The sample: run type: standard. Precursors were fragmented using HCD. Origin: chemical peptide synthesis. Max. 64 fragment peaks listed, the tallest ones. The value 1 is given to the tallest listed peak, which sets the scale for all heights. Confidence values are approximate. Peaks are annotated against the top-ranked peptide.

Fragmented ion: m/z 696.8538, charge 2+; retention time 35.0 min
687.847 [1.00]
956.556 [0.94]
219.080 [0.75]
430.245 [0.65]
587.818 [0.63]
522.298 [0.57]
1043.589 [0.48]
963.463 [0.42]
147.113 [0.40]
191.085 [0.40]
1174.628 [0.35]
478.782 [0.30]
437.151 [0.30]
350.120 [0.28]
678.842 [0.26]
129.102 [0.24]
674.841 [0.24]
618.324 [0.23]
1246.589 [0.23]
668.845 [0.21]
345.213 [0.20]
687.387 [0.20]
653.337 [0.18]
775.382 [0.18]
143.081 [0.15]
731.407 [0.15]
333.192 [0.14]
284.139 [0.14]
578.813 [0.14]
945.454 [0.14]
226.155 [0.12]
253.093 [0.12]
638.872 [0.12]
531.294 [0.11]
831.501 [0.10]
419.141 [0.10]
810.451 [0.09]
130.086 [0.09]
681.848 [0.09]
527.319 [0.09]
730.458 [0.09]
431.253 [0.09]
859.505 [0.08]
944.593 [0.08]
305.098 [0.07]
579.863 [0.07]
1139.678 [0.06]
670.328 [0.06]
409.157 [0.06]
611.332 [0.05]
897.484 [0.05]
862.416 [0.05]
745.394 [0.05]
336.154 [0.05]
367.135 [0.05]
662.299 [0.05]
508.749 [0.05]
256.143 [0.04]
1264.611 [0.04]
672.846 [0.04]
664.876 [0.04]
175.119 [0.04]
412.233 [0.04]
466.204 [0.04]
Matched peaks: 129.102 y1-H2O; 130.086 y1-NH3; 147.113 y1; 191.085 a2; 219.080 b2; 226.155 PK internal; 256.143 PW-CO internal; 284.139 PW internal; 333.192 y2; 350.120 b3; 409.157 a4; 412.233 y3-H2O; 419.141 b4-H2O; 430.245 y3; 437.151 b4; 478.782 y8^2; 522.298 y9^2; 527.319 PKIST internal; 531.294 y4; 578.813 y10-H2O^2; 587.818 y10^2; 618.324 y5; 653.337 y11^2; 662.299 b6; 687.847 precursor-H2O^2; 731.407 y6; 775.382 b7; 859.505 y7; 862.416 b8; 945.454 b9-H2O; 956.556 y8; 963.463 b9; 1043.589 y9; 1174.628 y10; 1246.589 b11
Peptide candidates: {"SMMSPKISTPWK": "firm"}
Monoisotopic mass: 1391.6941 Da | Share of listed intensity explained: 78% | Backbone bonds with an ion: 11 of 11 | Measured neutral mass: 1391.693 Da | Order taken from the database: none